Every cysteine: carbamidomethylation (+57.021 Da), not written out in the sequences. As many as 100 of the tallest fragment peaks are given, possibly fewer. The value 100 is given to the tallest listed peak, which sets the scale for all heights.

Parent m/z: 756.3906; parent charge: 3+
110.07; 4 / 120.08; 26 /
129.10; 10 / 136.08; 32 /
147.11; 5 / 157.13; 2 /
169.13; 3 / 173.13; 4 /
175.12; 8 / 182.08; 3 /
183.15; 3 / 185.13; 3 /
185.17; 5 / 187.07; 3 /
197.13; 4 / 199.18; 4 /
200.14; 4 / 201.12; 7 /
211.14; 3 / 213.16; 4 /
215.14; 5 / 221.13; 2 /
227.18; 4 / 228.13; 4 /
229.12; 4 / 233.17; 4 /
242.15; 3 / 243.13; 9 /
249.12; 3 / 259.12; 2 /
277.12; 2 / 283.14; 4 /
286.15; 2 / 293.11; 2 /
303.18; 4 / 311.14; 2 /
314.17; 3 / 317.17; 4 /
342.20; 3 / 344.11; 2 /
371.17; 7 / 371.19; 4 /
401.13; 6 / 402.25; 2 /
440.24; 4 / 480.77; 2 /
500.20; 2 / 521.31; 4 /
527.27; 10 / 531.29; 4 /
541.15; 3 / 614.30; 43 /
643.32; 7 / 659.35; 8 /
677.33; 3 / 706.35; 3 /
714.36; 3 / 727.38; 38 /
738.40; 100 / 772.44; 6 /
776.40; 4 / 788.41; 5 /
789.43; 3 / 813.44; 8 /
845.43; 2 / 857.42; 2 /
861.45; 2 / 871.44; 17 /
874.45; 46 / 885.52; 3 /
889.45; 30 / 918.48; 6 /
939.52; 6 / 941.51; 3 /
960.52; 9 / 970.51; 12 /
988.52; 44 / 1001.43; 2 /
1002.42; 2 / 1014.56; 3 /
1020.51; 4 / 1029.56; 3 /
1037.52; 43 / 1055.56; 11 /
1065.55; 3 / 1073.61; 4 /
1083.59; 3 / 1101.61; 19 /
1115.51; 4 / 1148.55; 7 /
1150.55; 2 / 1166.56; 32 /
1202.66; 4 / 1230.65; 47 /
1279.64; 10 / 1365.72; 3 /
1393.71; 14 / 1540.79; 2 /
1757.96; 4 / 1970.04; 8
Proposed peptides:
1. ANFREGLTVLEYFISSHGAR [99%]
Mods: none
Chemical formula: C102H155N29O30
Theoretical neutral mass: 2266.1495 Da
Error: +0.2 ppm
Intensity explained: 64%
Bonds covered: 12 of 19
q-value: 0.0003
Observed mass: 2266.150 Da
Peak labels: 110.07 [immonium H] | 120.08 [immonium F] | 136.08 [immonium Y] | 173.13 [int. TV-CO] | 175.12 [y1] | 185.17 [int. VL-CO] | 187.07 [int. EG] | 197.13 [int. LT-H2O] | 201.12 [int. TV] | 213.16 [int. VL] | 215.14 [int. LT] | 243.13 [int. LE] | 283.14 [int. YF-CO] | 286.15 [y3-NH3] | 293.11 [int. EY] | 303.18 [y3] | 311.14 [int. YF] | 342.20 [int. VLE] | 440.24 [y4] | 527.27 [y5] | 614.30 [y6] | 727.38 [y7] | 788.41 [b7] | 857.42 [y8-NH3] | 871.44 [b8-H2O] | 874.45 [y8] | 889.45 [b8] | 960.52 [a9] | 970.51 [b9-H2O] | 988.52 [b9] | 1037.52 [y9] | 1073.61 [a10] | 1083.59 [b10-H2O] | 1101.61 [b10] | 1148.55 [y10-H2O] | 1166.56 [y10] | 1230.65 [b11] | 1279.64 [y11] | 1365.72 [a12] | 1393.71 [b12] | 1540.79 [b13]

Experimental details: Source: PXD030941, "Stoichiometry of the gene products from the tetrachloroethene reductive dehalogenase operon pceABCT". The enzyme used for digestion was trypsin. MS used: Orbitrap Exploris 480.